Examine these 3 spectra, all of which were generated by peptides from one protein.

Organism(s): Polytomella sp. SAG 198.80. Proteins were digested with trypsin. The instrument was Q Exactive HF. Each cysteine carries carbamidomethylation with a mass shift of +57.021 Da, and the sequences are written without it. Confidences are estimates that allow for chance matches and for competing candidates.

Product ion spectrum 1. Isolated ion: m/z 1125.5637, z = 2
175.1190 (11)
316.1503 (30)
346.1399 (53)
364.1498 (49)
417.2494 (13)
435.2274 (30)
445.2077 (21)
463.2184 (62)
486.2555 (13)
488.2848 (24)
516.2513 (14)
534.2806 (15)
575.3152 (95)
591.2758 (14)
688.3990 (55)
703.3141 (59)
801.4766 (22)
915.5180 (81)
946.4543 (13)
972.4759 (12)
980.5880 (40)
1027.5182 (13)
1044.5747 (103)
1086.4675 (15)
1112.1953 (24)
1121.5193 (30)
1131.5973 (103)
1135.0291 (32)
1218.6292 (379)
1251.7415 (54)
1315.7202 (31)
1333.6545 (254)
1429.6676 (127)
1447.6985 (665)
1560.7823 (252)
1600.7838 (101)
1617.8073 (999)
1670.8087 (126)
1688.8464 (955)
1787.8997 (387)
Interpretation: FSEVVAGLNDSSENLLSAIER (prob. 99%)
Fragment annotation: y1 175.1190; y3 417.2494; y4 488.2848; y5 575.3152; y6 688.3990; y7 801.4766; y8 915.5180; y9 1044.5747; y10 1131.5973; y11 1218.6292; y12 1333.6545; y13 1447.6985; y14 1560.7823; y15 1617.8073; y16 1688.8464; y17 1787.8997; b3 364.1498; b4 463.2184; y15-NH3 1600.7838; b3-H2O 346.1399; b4-H2O 445.2077; int. SEV 316.1503

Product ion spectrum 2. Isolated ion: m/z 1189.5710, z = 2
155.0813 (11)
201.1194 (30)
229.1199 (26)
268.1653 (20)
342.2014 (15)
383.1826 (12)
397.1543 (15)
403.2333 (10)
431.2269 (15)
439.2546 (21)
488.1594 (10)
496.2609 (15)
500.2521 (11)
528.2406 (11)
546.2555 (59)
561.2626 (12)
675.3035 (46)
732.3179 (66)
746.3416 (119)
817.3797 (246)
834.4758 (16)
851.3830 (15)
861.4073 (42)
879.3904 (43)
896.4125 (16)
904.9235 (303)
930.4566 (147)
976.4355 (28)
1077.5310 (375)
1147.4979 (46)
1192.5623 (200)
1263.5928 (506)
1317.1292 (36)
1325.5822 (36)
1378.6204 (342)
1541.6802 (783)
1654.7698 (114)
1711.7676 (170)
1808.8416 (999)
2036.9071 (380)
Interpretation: DLLPMPGIYDADFIAANQEER (prob. 99%)
Fragment annotation: y4 561.2626; y5 675.3035; y6 746.3416; y7 817.3797; y8 930.4566; y9 1077.5310; y10 1192.5623; y11 1263.5928; y12 1378.6204; y13 1541.6802; y14 1654.7698; y16 1808.8416; y16^2+ 904.9235; b2 229.1199; b3 342.2014; b4 439.2546; y16-NH3^2+ 896.4125; int. PG 155.0813; int. PGI 268.1653; int. FIAA 403.2333; int. PGIY 431.2269; int. PMPGI 496.2609; int. PGIYD 546.2555

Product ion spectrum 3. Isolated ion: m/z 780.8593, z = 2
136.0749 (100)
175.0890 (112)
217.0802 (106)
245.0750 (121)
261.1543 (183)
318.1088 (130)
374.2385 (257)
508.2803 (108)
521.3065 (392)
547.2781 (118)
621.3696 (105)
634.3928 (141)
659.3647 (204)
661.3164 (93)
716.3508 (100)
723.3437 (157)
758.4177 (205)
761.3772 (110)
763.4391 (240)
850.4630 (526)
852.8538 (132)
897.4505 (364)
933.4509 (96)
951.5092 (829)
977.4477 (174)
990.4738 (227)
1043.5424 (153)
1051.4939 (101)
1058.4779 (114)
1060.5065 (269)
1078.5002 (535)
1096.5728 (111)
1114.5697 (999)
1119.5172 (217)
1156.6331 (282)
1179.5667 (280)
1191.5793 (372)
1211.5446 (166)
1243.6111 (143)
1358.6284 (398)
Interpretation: AMDEYTSEIFLGGK (prob. 99%)
Fragment annotation: y3 261.1543; y4 374.2385; y5 521.3065; y6 634.3928; y7 763.4391; y8 850.4630; y9 951.5092; y10 1114.5697; y11 1243.6111; y12 1358.6284; b3 318.1088; y10-H2O 1096.5728; a2 175.0890; int. SE 217.0802; int. DE 245.0750; Y immonium 136.0749

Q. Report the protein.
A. inositol-3-phosphate synthase (PPAR00522_LOCUS19933, A0A7S0VHK9, Polytomella parva).

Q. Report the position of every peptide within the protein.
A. DLLPMPGIYDADFIAANQEER (170-190), FSEVVAGLNDSSENLLSAIER (233-253), AMDEYTSEIFLGGK (395-408).

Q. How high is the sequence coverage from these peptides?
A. Covered: 56 of 508 residues = 11%.